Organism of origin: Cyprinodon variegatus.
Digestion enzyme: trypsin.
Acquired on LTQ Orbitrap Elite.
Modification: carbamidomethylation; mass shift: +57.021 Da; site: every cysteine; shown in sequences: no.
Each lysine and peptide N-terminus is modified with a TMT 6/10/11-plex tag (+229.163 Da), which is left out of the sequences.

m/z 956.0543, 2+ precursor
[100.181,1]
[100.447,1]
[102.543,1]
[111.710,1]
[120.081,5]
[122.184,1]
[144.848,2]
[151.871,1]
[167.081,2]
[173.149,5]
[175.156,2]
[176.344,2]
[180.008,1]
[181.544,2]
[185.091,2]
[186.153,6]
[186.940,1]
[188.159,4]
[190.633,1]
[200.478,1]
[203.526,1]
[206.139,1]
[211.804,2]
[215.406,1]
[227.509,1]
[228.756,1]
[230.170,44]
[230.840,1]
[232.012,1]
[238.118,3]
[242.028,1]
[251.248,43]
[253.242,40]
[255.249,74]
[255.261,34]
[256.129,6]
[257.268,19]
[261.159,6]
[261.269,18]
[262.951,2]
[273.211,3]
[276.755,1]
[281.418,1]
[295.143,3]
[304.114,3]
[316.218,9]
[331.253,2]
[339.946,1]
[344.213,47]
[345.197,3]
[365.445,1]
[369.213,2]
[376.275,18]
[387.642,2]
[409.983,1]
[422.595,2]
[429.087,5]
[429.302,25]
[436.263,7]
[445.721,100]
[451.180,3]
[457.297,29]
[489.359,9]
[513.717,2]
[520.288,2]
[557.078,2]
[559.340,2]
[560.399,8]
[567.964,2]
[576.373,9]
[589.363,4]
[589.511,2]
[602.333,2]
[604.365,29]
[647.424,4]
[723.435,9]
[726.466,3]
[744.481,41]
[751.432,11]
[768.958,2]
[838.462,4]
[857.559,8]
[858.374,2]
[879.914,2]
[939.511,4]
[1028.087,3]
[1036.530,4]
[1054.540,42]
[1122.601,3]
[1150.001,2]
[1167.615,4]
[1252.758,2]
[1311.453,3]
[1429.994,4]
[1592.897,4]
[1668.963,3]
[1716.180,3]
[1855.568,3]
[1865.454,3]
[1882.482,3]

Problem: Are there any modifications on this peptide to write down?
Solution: No.

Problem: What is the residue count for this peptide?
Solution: Residues: 13.

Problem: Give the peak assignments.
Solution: {"immonium F": 120.081, "tag ion": 230.170, "int(PSA-H2O)": 238.118, "int(PSA)": 256.129, "int(STD)": 304.114, "a1": 316.218, "b1": 344.213, "int(IPSA)": 369.213, "y1": 376.275, "a2": 429.302, "int(FSTD)": 451.180, "b2": 457.297, "y2": 489.359, "y3": 560.399, "a3": 576.373, "b3": 604.365, "y4": 647.424, "a4": 723.435, "y5-H2O": 726.466, "y5": 744.481, "b4": 751.432, "b5": 838.462, "y6": 857.559, "b6": 939.511, "b7-H2O": 1036.530, "b7": 1054.540, "b8": 1167.615}

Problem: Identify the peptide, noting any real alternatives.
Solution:
* NLFFSTDIPSAIK, probability 0.99